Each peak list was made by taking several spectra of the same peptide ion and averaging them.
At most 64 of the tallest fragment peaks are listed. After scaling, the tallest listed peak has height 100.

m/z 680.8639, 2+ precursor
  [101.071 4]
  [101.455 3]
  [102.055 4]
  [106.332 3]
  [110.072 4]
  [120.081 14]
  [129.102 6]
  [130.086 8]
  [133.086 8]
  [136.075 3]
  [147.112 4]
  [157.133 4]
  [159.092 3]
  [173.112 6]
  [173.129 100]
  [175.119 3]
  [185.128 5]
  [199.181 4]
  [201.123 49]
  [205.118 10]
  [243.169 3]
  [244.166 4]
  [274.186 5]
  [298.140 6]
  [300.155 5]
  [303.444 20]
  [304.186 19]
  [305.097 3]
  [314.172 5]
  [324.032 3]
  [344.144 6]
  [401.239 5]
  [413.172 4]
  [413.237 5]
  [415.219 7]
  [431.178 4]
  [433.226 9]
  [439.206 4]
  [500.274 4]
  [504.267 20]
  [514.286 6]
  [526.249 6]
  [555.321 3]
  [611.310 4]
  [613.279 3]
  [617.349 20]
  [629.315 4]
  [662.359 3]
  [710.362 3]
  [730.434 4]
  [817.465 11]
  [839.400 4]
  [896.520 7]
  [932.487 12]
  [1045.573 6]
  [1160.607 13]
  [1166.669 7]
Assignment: SLDLDSIIAEVK[+58.0055]
Certainty: 0.99
Monoisotopic mass: 1359.7133 Da | Bonds covered: 10 of 11
Ion assignments:
Imm-E: 102.055
IA-CO internal: 157.133
a2: 173.129
IA internal: 185.128
b2: 201.123
y1: 205.118
b3-H2O: 298.140
AEV internal: 300.155
y2: 304.186
IAE internal: 314.172
DLD internal: 344.144
IAEV internal: 413.237
y3-H2O: 415.219
DLDS internal: 431.178
y3: 433.226
y4: 504.267
y9-H2O(2+): 514.286
b5-H2O: 526.249
b6-H2O: 613.279
y5: 617.349
y6: 730.434
y7: 817.465
y8: 932.487
y9: 1045.573
y10: 1160.607

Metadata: The sample was taken from Escherichia coli. Spectra were acquired by HCD fragmentation.